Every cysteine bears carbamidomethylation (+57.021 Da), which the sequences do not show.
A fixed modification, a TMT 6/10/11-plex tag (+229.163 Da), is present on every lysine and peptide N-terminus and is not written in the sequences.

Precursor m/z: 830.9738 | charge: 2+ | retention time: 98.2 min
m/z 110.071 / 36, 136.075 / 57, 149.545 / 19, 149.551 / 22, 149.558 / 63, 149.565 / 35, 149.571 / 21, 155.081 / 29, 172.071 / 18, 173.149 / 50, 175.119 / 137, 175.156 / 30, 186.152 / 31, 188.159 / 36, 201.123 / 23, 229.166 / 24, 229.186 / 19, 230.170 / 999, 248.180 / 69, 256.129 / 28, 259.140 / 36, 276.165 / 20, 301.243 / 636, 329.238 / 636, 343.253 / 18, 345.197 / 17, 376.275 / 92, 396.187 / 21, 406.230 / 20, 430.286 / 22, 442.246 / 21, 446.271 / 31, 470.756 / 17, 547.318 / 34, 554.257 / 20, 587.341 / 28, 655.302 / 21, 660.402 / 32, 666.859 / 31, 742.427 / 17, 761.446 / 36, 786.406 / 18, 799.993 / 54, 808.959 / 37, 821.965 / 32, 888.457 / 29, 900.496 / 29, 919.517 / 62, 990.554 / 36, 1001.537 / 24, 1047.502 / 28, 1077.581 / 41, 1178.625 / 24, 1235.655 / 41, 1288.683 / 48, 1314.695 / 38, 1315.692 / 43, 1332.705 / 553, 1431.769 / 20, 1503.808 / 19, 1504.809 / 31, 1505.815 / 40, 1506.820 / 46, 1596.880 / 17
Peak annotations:
* 175.12 = y(1)
* 276.17 = y(2)
* 446.27 = y(4)
* 547.32 = y(5)
* 660.40 = y(6)
* 761.45 = y(7)
* 919.52 = y(9)
* 990.55 = y(10)
* 1077.58 = y(11)
* 1178.63 = y(12)
* 1235.66 = y(13)
* 1332.71 = y(14)
* 666.86 = y(14)²⁺
* 329.24 = b(1)
* 742.43 = b(6)
* 900.50 = b(8)
* 1001.54 = b(9)
* 259.14 = y(2)-NH3
* 1314.70 = y(14)-H2O
* 1315.69 = y(14)-NH3
* 301.24 = a(1)
* 821.97 = parent-H2O²⁺
* 155.08 = PG internal
* 256.13 = PGT internal
* 230.17 = cleaved tag
First choice: VPGTSASATLTGLTR
Estimated probability: 0.99
PTMs: only the fixed ones
Elemental formula: C68[13C]4H126N19[15N]O24
Precursor mass error: -1.7 ppm
Intensity explained: 75%
Bond coverage: 12 of 14
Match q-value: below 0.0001
Neutral mass: 1659.933 Da
Order not fixed by the main ion series: S7-A8, G12-L13

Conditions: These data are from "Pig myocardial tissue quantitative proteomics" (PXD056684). Species sampled: Sus scrofa domesticus. Experimental condition: strain: Large White; material: myocardial tissue. Digestion was done with trypsin. Mass spectrometer: Orbitrap Fusion. Fragmentation method: HCD.